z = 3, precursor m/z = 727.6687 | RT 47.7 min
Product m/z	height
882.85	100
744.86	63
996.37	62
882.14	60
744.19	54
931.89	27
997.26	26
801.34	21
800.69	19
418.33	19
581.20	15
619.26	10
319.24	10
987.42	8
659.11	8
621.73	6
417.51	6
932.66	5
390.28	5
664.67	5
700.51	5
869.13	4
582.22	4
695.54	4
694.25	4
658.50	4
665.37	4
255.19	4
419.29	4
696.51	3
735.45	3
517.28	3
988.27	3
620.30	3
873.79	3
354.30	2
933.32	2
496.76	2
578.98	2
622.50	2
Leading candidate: [Acetyl]-M[Oxidation]EVYIPSFRHEDSDLER (99%)
Elemental formula: C94H141N25O33S
Precursor mass error: -0.1 ppm
Source protein: Sorting nexin-24 (Snx24, Q5U2S5)
Precursor neutral mass: 2179.984 Da
Peak assignments: 319.24 -> b2, 390.28 -> a3, 418.33 -> b3, 419.29 -> b3 isotope, 581.20 -> b4, 582.22 -> b4 isotope, 619.26 -> y5, 620.30 -> y5 isotope, 694.25 -> b5, 735.45 -> y12-18^2, 744.19 -> y12^2, 801.34 -> y13^2, 882.85 -> b14^2 or y14^2, 931.89 -> y15^2, 987.42 -> y16-18^2, 996.37 -> y16^2

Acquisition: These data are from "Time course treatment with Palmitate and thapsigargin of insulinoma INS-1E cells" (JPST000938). The sample was taken from Rattus rattus. Sample conditions: material: INS-1E insulinoma cells; strain: INS-1E. Proteolytic enzyme: trypsin. Fragment spectra were generated by CID and measured on LTQ Orbitrap Velos. Fragment tolerance: 0.5 m/z.